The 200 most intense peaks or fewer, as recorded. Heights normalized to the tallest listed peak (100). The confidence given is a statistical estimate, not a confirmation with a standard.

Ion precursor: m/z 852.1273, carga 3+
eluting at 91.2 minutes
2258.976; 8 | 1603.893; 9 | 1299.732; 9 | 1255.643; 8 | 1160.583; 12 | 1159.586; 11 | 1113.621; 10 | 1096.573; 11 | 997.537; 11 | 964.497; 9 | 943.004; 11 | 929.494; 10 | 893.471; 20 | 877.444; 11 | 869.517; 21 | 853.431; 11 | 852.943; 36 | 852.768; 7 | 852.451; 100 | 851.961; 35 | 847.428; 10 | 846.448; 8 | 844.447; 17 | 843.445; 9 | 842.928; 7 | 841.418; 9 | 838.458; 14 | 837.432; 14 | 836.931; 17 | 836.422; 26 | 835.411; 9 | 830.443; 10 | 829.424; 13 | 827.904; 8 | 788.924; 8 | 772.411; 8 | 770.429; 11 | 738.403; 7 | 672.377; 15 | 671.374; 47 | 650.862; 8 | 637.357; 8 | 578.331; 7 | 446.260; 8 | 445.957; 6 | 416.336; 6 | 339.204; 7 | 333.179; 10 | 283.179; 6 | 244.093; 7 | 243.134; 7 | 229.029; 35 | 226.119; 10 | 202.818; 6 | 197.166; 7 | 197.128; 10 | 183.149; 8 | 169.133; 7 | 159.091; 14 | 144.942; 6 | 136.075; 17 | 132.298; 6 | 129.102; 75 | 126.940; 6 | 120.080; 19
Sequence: KDTIARALPFWNEEIVPQIKEG
Conf.: 0.90
Calculated monoisotopic mass: 2553.3591 Da
Matched intensity: 30%
Bond coverage: 8 of 21
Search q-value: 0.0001
Residues whose order the peaks leave open: K1-L8, P9-F10, N12-E14, P17-Q18, K20-G22
Peak assignments:
333.18: y3
446.26: y4
671.37: y6
770.43: y7
1255.64: y11
843.45: y14 2+
869.52: b8
1113.62: b10
1299.73: b11
836.42: b14 2+
1096.57: y19-H2O 2+
226.12: b2-H2O
827.90: b14-NH3 2+
846.45: parent-NH3 3+
339.20: internal PQI
120.08: imm F
159.09: imm W
672.38: y6 isotope
836.93: b14 2+ isotope
837.43: b14 2+ 2nd isotope

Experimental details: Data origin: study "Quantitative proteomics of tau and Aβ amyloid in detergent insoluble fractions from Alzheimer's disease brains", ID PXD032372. The sample comes from Homo sapiens. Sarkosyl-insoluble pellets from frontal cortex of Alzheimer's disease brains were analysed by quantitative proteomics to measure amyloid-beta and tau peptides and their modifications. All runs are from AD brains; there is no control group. Experimental condition: material: frontal cortex; clinical group: Alzheimer's disease. enzyme=Lys-N. MS instrument: Orbitrap Eclipse | fragmentation: HCD.